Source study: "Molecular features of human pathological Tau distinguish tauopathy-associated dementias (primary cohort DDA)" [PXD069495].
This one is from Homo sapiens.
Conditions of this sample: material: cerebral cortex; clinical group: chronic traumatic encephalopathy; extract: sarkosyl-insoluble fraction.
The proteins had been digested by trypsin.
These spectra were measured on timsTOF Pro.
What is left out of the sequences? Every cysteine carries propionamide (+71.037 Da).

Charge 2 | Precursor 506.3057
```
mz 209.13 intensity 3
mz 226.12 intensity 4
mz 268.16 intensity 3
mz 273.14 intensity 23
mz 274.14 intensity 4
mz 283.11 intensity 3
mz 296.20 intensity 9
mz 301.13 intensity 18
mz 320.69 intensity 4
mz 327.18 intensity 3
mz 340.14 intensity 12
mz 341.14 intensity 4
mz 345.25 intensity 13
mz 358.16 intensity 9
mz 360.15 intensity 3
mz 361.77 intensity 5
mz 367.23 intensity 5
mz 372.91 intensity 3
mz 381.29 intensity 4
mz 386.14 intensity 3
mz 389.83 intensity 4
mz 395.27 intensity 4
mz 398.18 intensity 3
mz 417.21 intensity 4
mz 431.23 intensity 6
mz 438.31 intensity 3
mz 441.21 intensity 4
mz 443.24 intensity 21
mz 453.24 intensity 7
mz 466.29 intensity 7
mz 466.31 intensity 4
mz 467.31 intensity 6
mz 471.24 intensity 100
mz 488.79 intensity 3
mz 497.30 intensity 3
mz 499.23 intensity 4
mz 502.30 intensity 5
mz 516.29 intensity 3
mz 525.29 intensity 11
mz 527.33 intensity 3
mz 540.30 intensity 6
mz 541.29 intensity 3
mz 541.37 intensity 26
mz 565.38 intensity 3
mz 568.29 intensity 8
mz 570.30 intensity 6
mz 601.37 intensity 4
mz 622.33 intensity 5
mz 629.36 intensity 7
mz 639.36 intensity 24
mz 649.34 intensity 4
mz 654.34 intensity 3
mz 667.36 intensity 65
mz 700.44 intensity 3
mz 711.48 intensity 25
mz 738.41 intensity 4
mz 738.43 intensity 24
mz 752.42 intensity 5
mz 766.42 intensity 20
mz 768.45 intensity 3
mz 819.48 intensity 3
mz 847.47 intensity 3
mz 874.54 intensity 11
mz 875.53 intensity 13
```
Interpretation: HYGLPVVVK (confidence 0.99)
Formula: C49H78N12O11; Calculated monoisotopic mass: 1010.5913 Da; Cleavages seen: 7 of 8; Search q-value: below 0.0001; Protein match: Catenin beta-1 (CTNNB1, P35222); Protein's organism: Homo sapiens; Measured neutral mass: 1010.597 Da; Cleavage: one end was not made by the enzyme
Fragment assignments:
273.14 a2
296.20 internal PVV
301.13 b2
340.14 b3-H2O
345.25 y3
358.16 b3
367.23 internal GLPV
395.27 internal PVVV
443.24 a4
471.24 b4
497.30 p-H2O++
540.30 a5
541.37 y5
568.29 b5
649.34 b6-H2O
667.36 b6
711.48 y7
738.43 a7
766.42 b7
847.47 b8-H2O
874.54 y8